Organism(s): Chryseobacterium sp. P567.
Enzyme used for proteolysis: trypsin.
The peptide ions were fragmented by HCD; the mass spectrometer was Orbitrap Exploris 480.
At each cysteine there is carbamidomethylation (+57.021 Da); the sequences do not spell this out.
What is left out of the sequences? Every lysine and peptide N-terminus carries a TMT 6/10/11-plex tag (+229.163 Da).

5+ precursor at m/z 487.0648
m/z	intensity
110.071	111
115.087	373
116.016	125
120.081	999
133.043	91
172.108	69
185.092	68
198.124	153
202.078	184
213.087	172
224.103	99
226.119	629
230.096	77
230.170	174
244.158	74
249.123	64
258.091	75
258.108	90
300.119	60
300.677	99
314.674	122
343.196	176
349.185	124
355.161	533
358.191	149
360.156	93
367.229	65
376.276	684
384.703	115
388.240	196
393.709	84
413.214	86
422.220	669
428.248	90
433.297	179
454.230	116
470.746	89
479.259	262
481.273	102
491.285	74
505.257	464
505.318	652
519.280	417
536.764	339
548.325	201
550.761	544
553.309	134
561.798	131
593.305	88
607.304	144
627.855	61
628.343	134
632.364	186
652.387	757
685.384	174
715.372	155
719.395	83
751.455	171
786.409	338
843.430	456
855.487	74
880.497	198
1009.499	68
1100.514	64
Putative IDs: {"HNFSAGPCILPQEVFEK": 0.99}
Modifications: only the fixed ones
Elemental formula: C105[13C]8H173N25[15N]2O30S
Calculated monoisotopic mass: 2430.2771 Da
Precursor error: +4.3 ppm
Matched intensity: 66%
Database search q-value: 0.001
Identified fragments:
110.071	111	imm H
115.087	373	unknown
116.016	125	unknown
120.081	999	imm F
133.043	91	imm C(cam)
172.108	69	unknown
185.092	68	unknown
198.124	153	int(PQ-28)
202.078	184	unknown
213.087	172	unknown
224.103	99	unknown
226.119	629	int(PQ)
230.096	77	int(PC-28)
230.170	174	tag ion
244.158	74	y2-18(2+)
249.123	64	unknown
258.091	75	int(PC)
258.108	90	int(QE)
300.119	60	unknown
300.677	99	unknown
314.674	122	b3(2+)
343.196	176	unknown
349.185	124	b4-18(2+)
355.161	533	int(PQE)
358.191	149	b4(2+)
360.156	93	unknown
367.229	65	b1
376.276	684	y1
384.703	115	b5-18(2+)
388.240	196	unknown
393.709	84	b5(2+)
413.214	86	b6-18(2+)
422.220	669	b6(2+)
428.248	90	unknown
433.297	179	unknown
454.230	116	int(PQEV)
470.746	89	b7(2+)
479.259	262	unknown
481.273	102	b2
491.285	74	unknown
505.257	464	unknown
505.318	652	y2
519.280	417	unknown
536.764	339	unknown
548.325	201	unknown
550.761	544	b8(2+)
553.309	134	y7(2+)
561.798	131	unknown
593.305	88	unknown
607.304	144	b9(2+)
627.855	61	unknown
628.343	134	b3
632.364	186	unknown
652.387	757	y3
685.384	174	unknown
715.372	155	b4
719.395	83	unknown
751.455	171	y4
786.409	338	b5
843.430	456	b6
855.487	74	unknown
880.497	198	y5
1009.499	68	unknown
1100.514	64	b8